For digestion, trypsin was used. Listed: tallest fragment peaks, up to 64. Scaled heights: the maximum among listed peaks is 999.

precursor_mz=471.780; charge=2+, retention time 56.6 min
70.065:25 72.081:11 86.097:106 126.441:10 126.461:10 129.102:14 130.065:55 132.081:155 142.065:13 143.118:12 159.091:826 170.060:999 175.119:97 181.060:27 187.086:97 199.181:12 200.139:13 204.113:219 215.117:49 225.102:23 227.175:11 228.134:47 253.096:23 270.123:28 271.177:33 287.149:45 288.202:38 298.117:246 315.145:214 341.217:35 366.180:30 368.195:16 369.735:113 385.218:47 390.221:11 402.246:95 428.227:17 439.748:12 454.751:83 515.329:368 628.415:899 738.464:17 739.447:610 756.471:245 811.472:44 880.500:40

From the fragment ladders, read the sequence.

The uncharged mass of the precursor at m/z 471.780 (2+) is 941.545 Da.

From a start of water plus a proton (19.018), the y ions read from the C-terminal end:
y1 175.119: +156.101 = R
y2 288.202: +113.083 = L/I
y3 402.246: +114.044 = N
y4 515.329: +113.083 = L/I
y5 628.415: +113.086 = L/I
y6 756.471: +128.056 = Q
Last y ion to whole peptide (MH+): 186.08 = W

Start at 1.007 (a proton) and follow the b series from the N-terminus:
b2 315.145: +314.138 = maybe Q + W; order not shown
b3 428.227: +113.082 = L/I

The peptide that matches is WQIINLR, with a calculated mass of 941.545 Da. The ladders do not distinguish L from I.

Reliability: near certain
Fragment annotation: imm(L/I) = 86.097 | imm(W) = 159.091 | y1 = 175.119 | int II-CO = 199.181 | int IN-CO = 200.139 | int II = 227.175 | int IN = 228.134 | y2-NH3 = 271.177 | a2 = 287.149 | y2 = 288.202 | b2-NH3 = 298.117 | b2 = 315.145 | int IIN = 341.217 | y3-NH3 = 385.218 | y3 = 402.246 | b3 = 428.227 | y4 = 515.329 | y5 = 628.415 | y6-NH3 = 739.447 | y6 = 756.471